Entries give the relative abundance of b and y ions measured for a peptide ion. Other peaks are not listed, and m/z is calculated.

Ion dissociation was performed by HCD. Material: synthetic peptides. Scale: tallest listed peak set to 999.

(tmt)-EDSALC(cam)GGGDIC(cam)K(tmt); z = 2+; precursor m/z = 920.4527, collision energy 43
pk 359.213 330 "b1+"
pk 376.276 300 "y1+"
pk 474.240 999 "b2+"
pk 536.306 350 "y2+"
pk 561.272 589 "b3+"
pk 632.309 589 "b4+"
pk 649.390 250 "y3+"
pk 745.393 210 "b5+"
pk 764.417 30 "y4+"
pk 821.439 50 "y5+"
pk 878.460 60 "y6+"
pk 905.424 60 "b6+"
pk 935.482 80 "y7+"
pk 962.445 40 "b7+"
pk 1019.467 20 "b8+"
pk 1076.488 10 "b9+"
pk 1095.512 60 "y8+"
pk 1191.515 90 "b10+"
pk 1208.596 10 "y9+"
pk 1279.634 10 "y10+"
pk 1366.666 10 "y11+"

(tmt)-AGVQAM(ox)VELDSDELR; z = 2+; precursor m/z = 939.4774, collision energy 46
pk 175.119 989 "y1+"
pk 288.203 929 "y2+"
pk 301.207 589 "b1+"
pk 358.229 999 "b2+"
pk 417.246 769 "y3+"
pk 457.297 789 "b3+"
pk 532.273 100 "y4+"
pk 585.356 649 "b4+"
pk 619.305 939 "y5+"
pk 656.393 500 "b5+"
pk 734.332 50 "y6+"
pk 803.428 50 "b6+"
pk 847.416 110 "y7+"
pk 1075.527 50 "y9+"

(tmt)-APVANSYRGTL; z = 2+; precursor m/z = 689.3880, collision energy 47
pk 132.102 70 "y1+"
pk 233.150 70 "y2+"
pk 301.207 999 "b1+"
pk 398.260 130 "b2+"
pk 446.272 50 "y4+"
pk 497.328 290 "b3+"
pk 568.366 220 "b4+"
pk 609.336 30 "y5+"
pk 682.409 140 "b5+"
pk 696.367 30 "y6+"
pk 769.441 70 "b6+"
pk 810.410 30 "y7+"
pk 881.448 60 "y8+"
pk 932.504 20 "b7+"
pk 980.516 30 "y9+"
pk 1077.569 100 "y10+"

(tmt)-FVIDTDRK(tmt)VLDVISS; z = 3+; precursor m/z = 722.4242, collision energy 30
pk 193.082 143 "y2+"
pk 377.239 48 "b1+"
pk 623.390 380 "y9++"
pk 704.418 856 "b4+"
pk 717.429 190 "b8++"
pk 731.427 999 "y11++"
pk 881.019 143 "b11++"
pk 895.017 48 "y14++"
pk 920.493 95 "b6+"
pk 930.553 143 "b12++"
pk 987.095 143 "b13++"

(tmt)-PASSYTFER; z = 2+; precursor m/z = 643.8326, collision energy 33
pk 175.119 999 "y1+"
pk 304.162 60 "y2+"
pk 398.260 190 "b2+"
pk 451.230 50 "y3+"
pk 485.292 110 "b3+"
pk 552.278 60 "y4+"
pk 572.324 160 "b4+"
pk 715.341 50 "y5+"
pk 735.387 280 "b5+"
pk 802.373 100 "y6+"
pk 836.435 430 "b6+"
pk 889.405 160 "y7+"
pk 960.442 130 "y8+"
pk 983.504 190 "b7+"
pk 1112.546 440 "b8+"

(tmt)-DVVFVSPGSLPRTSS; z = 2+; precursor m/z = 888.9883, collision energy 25
pk 345.197 659 "b1+"
pk 444.266 659 "b2+"
pk 543.334 959 "b3+"
pk 547.283 290 "y5+"
pk 660.367 60 "y6+"
pk 690.402 649 "b4+"
pk 742.427 260 "b12++"
pk 747.400 50 "y7+"
pk 789.471 999 "b5+"
pk 792.951 170 "b13++"
pk 836.467 250 "b14++"
pk 876.503 679 "b6+"
pk 901.474 679 "y9+"
pk 988.506 729 "y10+"
pk 1030.577 40 "b8+"
pk 1087.574 270 "y11+"
pk 1117.609 50 "b9+"
pk 1230.693 170 "b10+"
pk 1234.643 370 "y12+"
pk 1333.711 210 "y13+"
pk 1432.779 110 "y14+"

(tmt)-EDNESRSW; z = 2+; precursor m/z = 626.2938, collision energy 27
pk 205.097 170 "y1+"
pk 292.129 300 "y2+"
pk 359.213 140 "b1+"
pk 474.240 559 "b2+"
pk 480.733 669 "b6++"
pk 524.249 519 "b7++"
pk 535.262 839 "y4+"
pk 717.325 999 "b4+"
pk 778.348 849 "y6+"
pk 804.357 190 "b5+"
pk 893.375 200 "y7+"

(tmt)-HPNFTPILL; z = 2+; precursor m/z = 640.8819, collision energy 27
pk 132.102 10 "y1+"
pk 245.186 210 "y2+"
pk 363.200 60 "b4++"
pk 367.229 100 "b1+"
pk 413.724 320 "b5++"
pk 455.323 280 "y4+"
pk 462.250 270 "b6++"
pk 518.792 999 "b7++"
pk 556.370 20 "y5+"
pk 575.335 390 "b8++"
pk 578.325 30 "b3+"
pk 725.393 80 "b4+"
pk 826.441 509 "b5+"
pk 914.535 10 "y8+"
pk 1036.578 190 "b7+"
pk 1149.662 10 "b8+"

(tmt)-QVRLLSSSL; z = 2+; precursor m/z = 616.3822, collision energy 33
pk 132.102 180 "y1+"
pk 219.134 619 "y2+"
pk 306.166 120 "y3+"
pk 358.229 320 "b1+"
pk 363.745 140 "b4++"
pk 393.198 80 "y4+"
pk 420.287 270 "b5++"
pk 457.297 110 "b2+"
pk 463.803 240 "b6++"
pk 506.282 30 "y5+"
pk 507.319 460 "b7++"
pk 550.835 999 "b8++"
pk 613.398 60 "b3+"
pk 619.366 20 "y6+"
pk 726.482 10 "b4+"
pk 775.467 60 "y7+"
pk 839.566 70 "b5+"
pk 874.536 130 "y8+"
pk 926.598 50 "b6+"
pk 1013.630 50 "b7+"
pk 1100.662 20 "b8+"

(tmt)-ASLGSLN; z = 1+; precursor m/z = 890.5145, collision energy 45
pk 133.061 60 "y1+"
pk 301.207 639 "b1+"
pk 388.239 999 "b2+"
pk 501.323 320 "b3+"
pk 558.345 490 "b4+"
pk 645.377 460 "b5+"
pk 758.461 80 "b6+"

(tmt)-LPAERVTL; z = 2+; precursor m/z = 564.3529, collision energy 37
pk 132.102 50 "y1+"
pk 233.150 200 "y2+"
pk 343.254 999 "b1+"
pk 393.229 30 "y7++"
pk 398.748 390 "b5++"
pk 440.307 10 "b2+"
pk 448.282 50 "b6++"
pk 488.319 120 "y4+"
pk 498.806 90 "b7++"
pk 511.344 170 "b3+"
pk 617.362 10 "y5+"
pk 640.387 100 "b4+"
pk 688.399 20 "y6+"
pk 785.452 559 "y7+"

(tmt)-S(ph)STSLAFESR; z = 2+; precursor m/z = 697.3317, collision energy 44
pk 175.119 659 "y1+"
pk 262.151 999 "y2+"
pk 391.194 70 "y3+"
pk 397.169 80 "b1+"
pk 538.262 70 "y4+"
pk 609.299 90 "y5+"
pk 672.280 20 "b4+"
pk 722.383 60 "y6+"
pk 809.415 60 "y7+"
pk 856.401 20 "b6+"
pk 910.463 30 "y8+"
pk 997.495 50 "y9+"

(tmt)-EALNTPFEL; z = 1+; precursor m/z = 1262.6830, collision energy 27
pk 359.213 80 "b1+"
pk 430.250 120 "b2+"
pk 505.266 90 "y4+"
pk 543.334 200 "b3+"
pk 606.313 40 "y5+"
pk 657.377 350 "b4+"
pk 758.425 999 "b5+"
pk 833.440 10 "y7+"
pk 855.477 10 "b6+"
pk 904.477 20 "y8+"
pk 1002.546 100 "b7+"
pk 1131.588 320 "b8+"